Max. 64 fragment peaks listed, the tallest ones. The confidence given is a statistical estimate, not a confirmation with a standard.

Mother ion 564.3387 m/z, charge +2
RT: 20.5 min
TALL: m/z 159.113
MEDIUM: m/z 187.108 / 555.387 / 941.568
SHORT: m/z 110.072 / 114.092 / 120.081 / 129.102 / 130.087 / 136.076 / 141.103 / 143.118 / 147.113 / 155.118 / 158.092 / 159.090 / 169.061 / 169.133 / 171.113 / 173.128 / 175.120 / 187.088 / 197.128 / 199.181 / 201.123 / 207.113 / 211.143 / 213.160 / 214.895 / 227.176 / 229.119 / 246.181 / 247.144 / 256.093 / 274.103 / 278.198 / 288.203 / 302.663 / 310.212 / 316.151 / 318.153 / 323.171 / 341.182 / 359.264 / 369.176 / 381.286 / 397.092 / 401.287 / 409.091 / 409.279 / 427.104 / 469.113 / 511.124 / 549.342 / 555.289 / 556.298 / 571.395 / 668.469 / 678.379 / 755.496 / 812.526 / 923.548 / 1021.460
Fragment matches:
y1 +K 147.113
y2 +V 246.181
y3 +L 359.264
y5 +PV 555.387
y5^2 278.198
y6 +I 668.469
y7 +S 755.496
y8 +G 812.526
y9 +E 941.568
b2 +SV 187.108
b3 +E 316.151
y1-H2O 129.102
y1-NH3 130.087
y9-H2O 923.548
a2 159.113
internal PV-CO 169.133
internal SI-CO 173.128
internal PV 197.128
internal SI 201.123
internal IP 211.143
internal VL 213.160
internal VE 229.119
internal EGS-H2O 256.093
internal EGS 274.103
internal IPV 310.212
internal PVLV 409.279
Putative peptide: SVEGSIPVLVK [near certain]
Chemical formula: C51H90N12O16
Intensity explained: 72%
Protein: ribose-5-phosphate isomerase (LOC100828827, I1GMM6)
Organism: Brachypodium distachyon
Observed mass: 1126.663 Da
Order taken from the database: S1-V2, P7-V8

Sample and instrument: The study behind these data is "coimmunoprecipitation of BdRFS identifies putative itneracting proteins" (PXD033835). Species: Brachypodium distachyon. Sample details: material: leaf; health: healthy; extract: co-immunoprecipitation eluate, in-gel trypsin digest. The sample was digested using trypsin. Instrument: Q Exactive HF, HCD.